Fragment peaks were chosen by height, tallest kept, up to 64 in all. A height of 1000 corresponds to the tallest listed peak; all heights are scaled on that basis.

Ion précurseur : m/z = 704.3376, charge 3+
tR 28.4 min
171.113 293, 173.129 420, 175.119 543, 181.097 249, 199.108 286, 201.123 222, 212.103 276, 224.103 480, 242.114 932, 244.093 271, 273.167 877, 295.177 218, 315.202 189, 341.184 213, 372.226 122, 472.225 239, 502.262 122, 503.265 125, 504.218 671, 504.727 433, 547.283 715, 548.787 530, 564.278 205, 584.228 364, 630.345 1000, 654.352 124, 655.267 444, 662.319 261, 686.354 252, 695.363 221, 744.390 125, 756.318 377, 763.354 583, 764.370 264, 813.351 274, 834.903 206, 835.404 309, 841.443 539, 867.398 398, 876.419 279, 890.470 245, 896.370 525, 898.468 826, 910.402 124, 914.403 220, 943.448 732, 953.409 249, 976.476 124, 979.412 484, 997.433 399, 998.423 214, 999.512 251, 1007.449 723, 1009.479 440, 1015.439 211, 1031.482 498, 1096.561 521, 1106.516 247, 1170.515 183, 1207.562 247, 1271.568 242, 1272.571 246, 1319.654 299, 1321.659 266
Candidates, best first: {"(ac)-TTSDHATGTTPTGPNPADTVK": "very high"}
Formula: C87H139N25O36
Calculated mass: 2109.9815 Da
Error: +4.5 ppm
Cleavages seen: 11 of 20
Residues whose order the peaks leave open: T1-H5, P16-K21
Fragment matches: 548.787 -> y11++ | 564.278 -> internal-PTGPNP | 584.228 -> b5+ | 630.345 -> y6+ | 655.267 -> b6+ | 744.390 -> y7+ | 756.318 -> b7+ | 813.351 -> b8+ | 841.443 -> y8+ | 896.370 -> b9-H2O+ | 898.468 -> y9+ | 914.403 -> b9+ | 997.433 -> b10-H2O+ | 999.512 -> y10+ | 1015.439 -> b10+ | 1096.561 -> y11+
Likely co-fragmented peptide: GTTVQTLHTYPM(ox)TDGESVR [z=3] - 175.119 -> y1+ | 547.283 -> y5+ | 1007.449 -> y9+ | 1170.515 -> y10+ | 1271.568 -> y11+

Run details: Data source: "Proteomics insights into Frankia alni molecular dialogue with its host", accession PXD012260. Material from Frankia alni ACN14a was analysed. Protein cleavage by trypsin. Instrument = Q Exactive.